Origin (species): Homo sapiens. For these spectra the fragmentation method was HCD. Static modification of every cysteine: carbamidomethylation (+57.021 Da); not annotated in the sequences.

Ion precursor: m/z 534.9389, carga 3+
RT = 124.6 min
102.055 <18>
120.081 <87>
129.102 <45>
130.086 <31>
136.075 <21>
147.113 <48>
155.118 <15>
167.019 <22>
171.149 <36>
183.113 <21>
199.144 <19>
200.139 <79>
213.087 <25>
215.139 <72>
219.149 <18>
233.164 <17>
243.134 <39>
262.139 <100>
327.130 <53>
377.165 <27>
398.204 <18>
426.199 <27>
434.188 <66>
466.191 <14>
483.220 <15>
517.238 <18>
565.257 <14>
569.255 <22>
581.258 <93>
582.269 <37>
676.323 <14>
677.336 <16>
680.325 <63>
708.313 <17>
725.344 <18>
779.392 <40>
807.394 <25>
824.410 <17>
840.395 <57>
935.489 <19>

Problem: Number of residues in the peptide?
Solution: It has 15 residues.

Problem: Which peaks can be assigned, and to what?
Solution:
147.11  y1
262.14  y2
377.17  y3
434.19  y4
581.26  y5
680.33  y6
779.39  y7
935.49  y9
243.13  b2
569.26  b5
725.34  b7
824.41  b8
129.10  y1-H2O
130.09  y1-NH3
708.31  b7-NH3
807.39  b8-NH3
215.14  a2
171.15  int VV-CO
199.14  int VV
213.09  int PD
327.13  int PDN
426.20  int PDNV
483.22  int PDNVG
102.06  imm E
120.08  imm F

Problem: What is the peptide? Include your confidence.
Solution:
1) LEPDNVGVVVFGN[Deamidated]DK, probability 99%

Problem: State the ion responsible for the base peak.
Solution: The peak at m/z 262.139 is assigned to y2, which represents the last 2 residues (DK), charge 1+.

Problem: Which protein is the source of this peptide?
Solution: ATP synthase F(1) complex subunit alpha, mitochondrial (ATP5F1A, P25705), residues 109 to 123.

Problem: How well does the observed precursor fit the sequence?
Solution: Calc. m/z 534.9385, error +0.7 ppm.

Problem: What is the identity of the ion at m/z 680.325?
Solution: The identity of the m/z 680.325 peak is y6: the last 6 residues (VFGNDK), charge 1+.